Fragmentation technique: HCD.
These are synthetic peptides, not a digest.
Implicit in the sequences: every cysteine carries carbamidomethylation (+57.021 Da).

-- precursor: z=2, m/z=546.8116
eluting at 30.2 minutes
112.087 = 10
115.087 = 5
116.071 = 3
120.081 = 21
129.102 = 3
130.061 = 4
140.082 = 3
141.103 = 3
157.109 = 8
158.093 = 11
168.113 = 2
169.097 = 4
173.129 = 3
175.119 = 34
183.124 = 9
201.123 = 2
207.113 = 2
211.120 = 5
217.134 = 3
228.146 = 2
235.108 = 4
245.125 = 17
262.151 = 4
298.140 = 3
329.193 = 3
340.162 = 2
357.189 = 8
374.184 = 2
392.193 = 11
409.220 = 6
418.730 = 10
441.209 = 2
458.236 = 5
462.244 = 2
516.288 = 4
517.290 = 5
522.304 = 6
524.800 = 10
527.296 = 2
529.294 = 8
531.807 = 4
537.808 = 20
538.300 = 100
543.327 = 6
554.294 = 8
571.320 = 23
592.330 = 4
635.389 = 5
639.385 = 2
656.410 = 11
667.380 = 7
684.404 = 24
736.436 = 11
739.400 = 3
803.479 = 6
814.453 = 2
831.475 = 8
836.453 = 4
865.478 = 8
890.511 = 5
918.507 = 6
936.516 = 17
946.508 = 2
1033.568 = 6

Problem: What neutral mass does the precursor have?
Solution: 1091.609 Da; that is (m/z − 1.00728) times 2.

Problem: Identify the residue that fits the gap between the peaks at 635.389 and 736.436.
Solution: Gap 101.047: threonine (T), residue mass 101.048.

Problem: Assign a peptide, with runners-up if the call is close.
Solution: RAETLIFSR - confident, 99%

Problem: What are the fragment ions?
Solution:
| m/z | ion |
|---|---|
| 112.087 | immonium R-NH3 |
| 120.081 | immonium F |
| 157.109 | y1-H2O |
| 158.093 | y1-NH3 |
| 175.119 | y1 |
| 207.113 | int FS-CO |
| 211.120 | b2-NH3 |
| 228.146 | b2 |
| 235.108 | int FS |
| 245.125 | y2-NH3 |
| 262.151 | y2 |
| 329.193 | a3 |
| 340.162 | b3-NH3 |
| 357.189 | b3 |
| 392.193 | y3-NH3 |
| 409.220 | y3 |
| 441.209 | b4-NH3 |
| 458.236 | b4 |
| 522.304 | y4 |
| 537.808 | parent-H2O²⁺ |
| 538.300 | parent-NH3²⁺ |
| 543.327 | a5 |
| 554.294 | b5-NH3 |
| 571.320 | b5 |
| 635.389 | y5 |
| 656.410 | a6 |
| 667.380 | b6-NH3 |
| 684.404 | b6 |
| 736.436 | y6 |
| 803.479 | a7 |
| 814.453 | b7-NH3 |
| 831.475 | b7 |
| 865.478 | y7 |
| 890.511 | a8 |
| 918.507 | b8 |
| 936.516 | y8 |

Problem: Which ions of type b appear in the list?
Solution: b2, b3, b4, b5, b6, b7 and b8.